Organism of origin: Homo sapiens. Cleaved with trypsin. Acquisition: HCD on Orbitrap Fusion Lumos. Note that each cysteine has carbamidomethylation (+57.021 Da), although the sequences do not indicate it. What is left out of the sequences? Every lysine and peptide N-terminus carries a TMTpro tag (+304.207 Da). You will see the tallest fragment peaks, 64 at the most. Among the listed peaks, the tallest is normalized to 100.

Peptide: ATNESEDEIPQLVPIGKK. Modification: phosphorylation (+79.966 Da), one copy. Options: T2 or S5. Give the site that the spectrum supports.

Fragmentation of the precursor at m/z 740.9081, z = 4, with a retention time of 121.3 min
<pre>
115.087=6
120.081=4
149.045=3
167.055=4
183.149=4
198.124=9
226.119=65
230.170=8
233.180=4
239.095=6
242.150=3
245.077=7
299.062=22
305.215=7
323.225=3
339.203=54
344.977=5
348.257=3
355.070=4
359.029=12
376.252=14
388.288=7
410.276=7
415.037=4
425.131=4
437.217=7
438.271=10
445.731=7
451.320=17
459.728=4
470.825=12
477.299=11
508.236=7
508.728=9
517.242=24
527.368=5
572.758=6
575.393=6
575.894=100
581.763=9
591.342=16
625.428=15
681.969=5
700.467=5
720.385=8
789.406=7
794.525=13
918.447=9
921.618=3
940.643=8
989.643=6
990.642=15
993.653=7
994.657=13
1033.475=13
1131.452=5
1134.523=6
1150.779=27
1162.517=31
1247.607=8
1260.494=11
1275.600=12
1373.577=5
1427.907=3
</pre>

With the modification at S5, the peptide reads ATNES[Phospho]EDEIPQLVPIGKK. Modification at S5 explains b2 at 477.299, b3 at 591.342 and b4 at 720.385; modification at T2 does not.

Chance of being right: 0.99
Fragment matches: PQ-CO internal at 198.124; PQ internal at 226.119; QL internal at 242.150; ED internal at 245.077; intact tag at 305.215; IPQ internal at 339.203; a1 at 348.257; b1 at 376.252; PQLV internal at 438.271; y1 at 451.320; y3²⁺ at 470.825; b2 at 477.299; y4²⁺ at 527.368; y5²⁺ at 575.894; b3 at 591.342; y6²⁺ at 625.428; y7²⁺ at 681.969; PIGK internal at 700.467; b4 at 720.385; b5-H3PO4 at 789.406; y9²⁺ at 794.525; b6-H3PO4 at 918.447; y3 at 940.643; b7-H3PO4 at 1033.475; b7 at 1131.452; y5 at 1150.779; b8-H3PO4 at 1162.517; b8 at 1260.494; b9-H3PO4 at 1275.600; b9 at 1373.577